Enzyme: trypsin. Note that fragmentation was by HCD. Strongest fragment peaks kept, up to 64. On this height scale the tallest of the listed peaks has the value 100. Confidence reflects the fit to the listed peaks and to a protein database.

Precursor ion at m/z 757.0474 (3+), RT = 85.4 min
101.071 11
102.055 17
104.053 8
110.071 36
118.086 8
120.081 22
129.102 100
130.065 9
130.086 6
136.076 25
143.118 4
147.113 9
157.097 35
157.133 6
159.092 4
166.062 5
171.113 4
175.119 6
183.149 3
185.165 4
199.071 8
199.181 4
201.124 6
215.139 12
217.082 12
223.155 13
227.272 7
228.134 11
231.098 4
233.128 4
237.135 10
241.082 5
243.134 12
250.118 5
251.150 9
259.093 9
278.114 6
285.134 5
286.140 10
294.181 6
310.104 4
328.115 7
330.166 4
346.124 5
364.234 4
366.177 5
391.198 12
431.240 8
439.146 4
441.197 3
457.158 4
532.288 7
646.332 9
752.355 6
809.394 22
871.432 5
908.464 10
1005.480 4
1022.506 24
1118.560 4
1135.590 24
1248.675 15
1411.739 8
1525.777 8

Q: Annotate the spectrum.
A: 147.113 y1 +K, 294.181 y2 +F, 431.240 y3 +H, 532.288 y4 +T, 646.332 y5 +N, 809.394 y6 +Y, 908.464 y7 +V, 1022.506 y8 +N, 1135.590 y9 +L, 1248.675 y10 +L, 1411.739 y11 +Y, 1525.777 y12 +N, 157.097 b1 +(+43.01)-I, 286.140 b2 +E, 130.086 y1-NH3, 1005.480 y8-NH3, 1118.560 y9-NH3, 129.102 a1, 199.071 internal ES-H2O, 215.139 internal EI-CO, 217.082 internal ES, 228.134 internal IN, 231.098 internal EE-CO, 241.082 internal EE-H2O, 243.134 internal EI, 250.118 internal NY-CO, 259.093 internal EE, 278.114 internal NY, 285.134 internal HF, 328.115 internal EES-H2O, 330.166 internal SEI, 346.124 internal EES, 391.198 internal INY, 102.055 E immonium, 110.071 H immonium, 120.081 F immonium, 136.076 Y immonium

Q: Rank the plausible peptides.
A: (+43.01)-IEESEINYLLNVYNTHFK
Est. probability: 0.85

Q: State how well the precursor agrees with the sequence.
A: With a calculated m/z of 757.0427, the error comes to +6.2 ppm.

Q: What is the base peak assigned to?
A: m/z 129.102 is a1: the first residue (I), charge 1+, minus CO.

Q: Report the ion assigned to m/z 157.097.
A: The signal at m/z 157.097 corresponds to b1, namely the first residue (I), charge 1+.

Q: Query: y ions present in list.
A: y1, y2, y3, y4, y5, y6, y7, y8, y9, y10, y11 and y12.